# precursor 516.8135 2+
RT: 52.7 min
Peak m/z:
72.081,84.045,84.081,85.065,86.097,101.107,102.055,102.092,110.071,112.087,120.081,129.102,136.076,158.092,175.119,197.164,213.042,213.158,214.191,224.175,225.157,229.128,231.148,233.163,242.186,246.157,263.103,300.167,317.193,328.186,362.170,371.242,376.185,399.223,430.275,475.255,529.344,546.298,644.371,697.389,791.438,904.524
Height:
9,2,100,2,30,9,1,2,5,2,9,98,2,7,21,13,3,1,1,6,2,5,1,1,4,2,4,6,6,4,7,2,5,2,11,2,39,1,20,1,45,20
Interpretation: KLFDVLAAR (prob. 99%)
Modifications: none; Precursor mass error: -0.3 ppm; Intensity explained: 74%; Bond coverage: 8 of 8; Neutral mass: 1031.612 Da
Identified fragments: 72.081 (immonium V), 84.081 (immonium K-NH3), 86.097 (immonium L/I), 101.107 (a1), 112.087 (immonium R-NH3), 120.081 (immonium F), 158.092 (y1-NH3), 175.119 (y1), 213.158 (internal VL), 214.191 (a2), 224.175 (b2-H2O), 225.157 (b2-NH3), 229.128 (y2-NH3), 242.186 (b2), 246.157 (y2), 263.103 (internal FD), 300.167 (y3-NH3), 317.193 (y3), 328.186 (internal DVL), 362.170 (internal FDV), 371.242 (b3-H2O), 376.185 (internal LFD), 399.223 (internal DVLA), 430.275 (y4), 475.255 (internal LFDV), 529.344 (y5), 644.371 (y6), 791.438 (y7), 904.524 (y8)

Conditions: Sampled organism(s): Hyphomicrobium sp. MC8b. Experimental condition: strain: MC8b; material: cells; medium: mineral minimal medium; time: exponential phase; genome: PRJEB40967. Protein cleavage by trypsin. The instrument in this experiment was Q Exactive HF.